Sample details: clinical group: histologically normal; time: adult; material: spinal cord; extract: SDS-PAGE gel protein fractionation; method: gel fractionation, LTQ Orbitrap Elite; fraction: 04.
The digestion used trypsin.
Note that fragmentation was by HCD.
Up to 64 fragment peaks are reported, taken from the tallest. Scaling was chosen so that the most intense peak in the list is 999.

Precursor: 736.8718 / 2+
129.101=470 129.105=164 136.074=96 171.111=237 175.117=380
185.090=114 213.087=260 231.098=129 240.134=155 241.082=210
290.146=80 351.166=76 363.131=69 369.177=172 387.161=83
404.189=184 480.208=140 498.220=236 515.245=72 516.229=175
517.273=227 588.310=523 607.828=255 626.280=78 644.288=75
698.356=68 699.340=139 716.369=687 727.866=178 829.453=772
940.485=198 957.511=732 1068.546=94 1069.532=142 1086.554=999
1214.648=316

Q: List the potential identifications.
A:
  [Acetyl]-SEKEQLQALNDR, probability 99%

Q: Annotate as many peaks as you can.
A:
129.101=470 [n/a] 129.105=164 [n/a] 136.074=96 [n/a] 171.111=237 [n/a] 175.117=380 [y1]
185.090=114 [n/a] 213.087=260 [n/a] 231.098=129 [a2] 240.134=155 [n/a] 241.082=210 [b2-H2O]
290.146=80 [y2] 351.166=76 [n/a] 363.131=69 [n/a] 369.177=172 [b3-H2O] 387.161=83 [y3-NH3]
404.189=184 [y3] 480.208=140 [n/a] 498.220=236 [b4-H2O] 515.245=72 [int. EKEQ] 516.229=175 [b4]
517.273=227 [y4] 588.310=523 [y5] 607.828=255 [y10++] 626.280=78 [b5-H2O] 644.288=75 [b5]
698.356=68 [y6-H2O] 699.340=139 [y6-NH3] 716.369=687 [y6] 727.866=178 [prec-H2O++] 829.453=772 [y7]
940.485=198 [y8-NH3] 957.511=732 [y8] 1068.546=94 [y9-H2O] 1069.532=142 [n/a] 1086.554=999 [y9]
1214.648=316 [y10]

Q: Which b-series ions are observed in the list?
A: b4 and b5.

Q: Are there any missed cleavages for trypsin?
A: Yes, 1; the enzyme did not cut after K3.

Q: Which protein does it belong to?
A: Neurofilament heavy polypeptide (NEFH, P12036), residues 96 to 107.